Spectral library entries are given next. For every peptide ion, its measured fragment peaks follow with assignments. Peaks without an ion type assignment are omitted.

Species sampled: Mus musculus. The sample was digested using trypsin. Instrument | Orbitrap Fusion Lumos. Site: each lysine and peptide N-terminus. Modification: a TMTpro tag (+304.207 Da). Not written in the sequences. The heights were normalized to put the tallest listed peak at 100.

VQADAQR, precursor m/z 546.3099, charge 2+
112.087; 10 imm(R-17)
158.092; 12 y1-17
175.119; 85 y1
305.214; 13 cleaved tag
374.215; 100 y3
376.288; 7 a1
404.283; 28 b1
532.341; 12 b2
603.377; 8 b3
688.336; 15 y6
718.405; 51 b4
789.444; 13 b5
Probability correct: 0.95